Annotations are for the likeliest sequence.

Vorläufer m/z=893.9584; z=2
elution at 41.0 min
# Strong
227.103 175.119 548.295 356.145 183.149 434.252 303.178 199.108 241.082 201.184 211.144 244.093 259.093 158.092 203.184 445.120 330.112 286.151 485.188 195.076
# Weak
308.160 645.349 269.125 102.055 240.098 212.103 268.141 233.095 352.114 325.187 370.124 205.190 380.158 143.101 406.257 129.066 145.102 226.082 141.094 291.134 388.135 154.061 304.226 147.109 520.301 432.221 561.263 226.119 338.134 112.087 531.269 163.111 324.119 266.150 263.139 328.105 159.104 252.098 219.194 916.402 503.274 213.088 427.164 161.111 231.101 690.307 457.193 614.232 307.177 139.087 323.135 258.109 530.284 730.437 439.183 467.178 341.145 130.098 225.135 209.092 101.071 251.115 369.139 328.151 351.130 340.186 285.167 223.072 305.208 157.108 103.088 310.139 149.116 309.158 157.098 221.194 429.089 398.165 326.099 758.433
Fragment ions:
- 175.119: y1
- 303.178: y2
- 432.221: y3
- 561.263: y4
- 690.307: y5
- 916.402: y7
- 434.252: b1
- 548.295: b2
- 645.349: b3
- 758.433: b4
- 157.108: y1-18
- 158.092: y1-17
- 285.167: y2-18
- 286.151: y2-17
- 530.284: b2-18
- 531.269: b2-17
- 406.257: a1
- 520.301: a2
- 730.437: a4
- 325.187: internal NPL
- 338.134: internal PEE-18
- 340.186: internal LPE
- 356.145: internal PEE
- 370.124: internal EEE-18
- 388.135: internal EEE
- 485.188: internal PEEE
- 614.232: internal PEEEE
- 101.071: Q immonium
- 102.055: E immonium
- 112.087: R-17 immonium
- 305.208: whole tag
Likeliest peptide: (+304.21)-ENPLLPEEEEQR (confidence 0.99)
Molecular formula: C69[13C]7H123N20[15N]O28
Share of listed intensity explained: 37%
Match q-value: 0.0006
Precursor neutral mass: 1785.902 Da
Residues whose order the peaks leave open: P6-E7

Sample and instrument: The sample material stems from Rattus rattus. Proteolytic enzyme: trypsin. These are HCD spectra acquired on LTQ Orbitrap Velos.